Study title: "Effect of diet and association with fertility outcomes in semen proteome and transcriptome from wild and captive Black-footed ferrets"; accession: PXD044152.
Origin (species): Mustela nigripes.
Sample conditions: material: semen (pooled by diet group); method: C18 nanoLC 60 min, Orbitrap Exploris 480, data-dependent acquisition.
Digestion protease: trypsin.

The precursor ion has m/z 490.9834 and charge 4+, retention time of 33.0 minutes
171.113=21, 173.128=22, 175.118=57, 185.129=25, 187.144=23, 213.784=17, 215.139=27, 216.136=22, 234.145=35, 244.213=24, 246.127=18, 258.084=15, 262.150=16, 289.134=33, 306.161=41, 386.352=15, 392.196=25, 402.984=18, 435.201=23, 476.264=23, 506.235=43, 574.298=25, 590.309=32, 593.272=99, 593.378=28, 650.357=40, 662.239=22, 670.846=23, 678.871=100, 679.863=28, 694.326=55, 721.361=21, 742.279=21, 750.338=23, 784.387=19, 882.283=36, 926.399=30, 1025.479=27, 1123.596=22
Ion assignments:
175.118 y(1)
306.161 y(2)
435.201 y(3)
506.235 y(4)
593.272 y(5)
694.326 y(6)
185.129 b(2)
926.399 b(9)
1025.479 b(10)
289.134 y(2)-17
Proposed sequence: IASEMAHDAVELTSAEMR 99%
Mods: none | Chemical formula: C80H133N23O30S2 | Theoretical neutral mass: 1959.9030 Da | Intensity explained: 36% | Cleavages seen: 9 of 17 | Protein: A-kinase anchor protein 4 (AKAP4, A0A8U0MUB6) | Position in protein: 261-278